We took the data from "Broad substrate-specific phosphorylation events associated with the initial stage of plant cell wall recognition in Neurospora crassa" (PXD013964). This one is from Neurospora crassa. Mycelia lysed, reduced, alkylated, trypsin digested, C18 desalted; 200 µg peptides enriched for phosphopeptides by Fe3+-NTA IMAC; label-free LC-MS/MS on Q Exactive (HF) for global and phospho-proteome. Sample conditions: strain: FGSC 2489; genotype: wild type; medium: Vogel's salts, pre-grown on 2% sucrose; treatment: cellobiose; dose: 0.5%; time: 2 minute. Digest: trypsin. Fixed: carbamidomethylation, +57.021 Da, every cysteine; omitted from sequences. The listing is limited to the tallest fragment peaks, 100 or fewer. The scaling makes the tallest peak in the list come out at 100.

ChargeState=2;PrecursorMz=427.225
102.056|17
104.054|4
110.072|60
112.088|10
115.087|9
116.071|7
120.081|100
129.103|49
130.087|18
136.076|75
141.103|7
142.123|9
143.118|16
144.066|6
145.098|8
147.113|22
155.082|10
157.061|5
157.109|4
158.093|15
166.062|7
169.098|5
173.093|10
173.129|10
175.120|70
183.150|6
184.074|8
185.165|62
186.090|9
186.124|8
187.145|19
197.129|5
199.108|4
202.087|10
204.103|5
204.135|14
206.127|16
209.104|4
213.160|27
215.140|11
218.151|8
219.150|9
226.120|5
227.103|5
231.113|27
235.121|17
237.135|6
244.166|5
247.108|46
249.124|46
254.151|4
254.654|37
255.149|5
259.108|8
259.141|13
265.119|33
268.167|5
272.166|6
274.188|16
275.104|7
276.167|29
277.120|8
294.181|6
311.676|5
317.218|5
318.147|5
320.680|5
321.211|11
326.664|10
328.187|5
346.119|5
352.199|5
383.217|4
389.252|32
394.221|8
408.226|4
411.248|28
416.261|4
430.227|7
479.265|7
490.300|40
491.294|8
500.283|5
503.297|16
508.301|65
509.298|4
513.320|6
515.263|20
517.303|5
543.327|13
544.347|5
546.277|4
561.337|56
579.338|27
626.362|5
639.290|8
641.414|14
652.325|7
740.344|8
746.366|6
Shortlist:
#1 EYATLTR (very high)
Modified residues: none | Chemical formula: C37H60N10O13 | Theoretical neutral mass: 852.4341 Da | Matched intensity: 27% | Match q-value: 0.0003 | Source protein: Sterol 24-C-methyltransferase erg-4 (erg-4, Q9P3R1) | Location: 74-80 | Protein's organism: Neurospora crassa | Measured neutral mass: 852.435 Da
Fragment ions: 102.06 = a(1), 112.09 = immonium R-NH3, 136.08 = immonium Y, 157.11 = y(1)-H2O, 158.09 = y(1)-NH3, 175.12 = y(1), 259.14 = y(2)-NH3, 265.12 = a(2), 272.17 = y(5)-H2O^2+, 275.10 = b(2)-H2O, 276.17 = y(2), 389.25 = y(3), 490.30 = y(4), 543.33 = y(5)-H2O, 561.34 = y(5)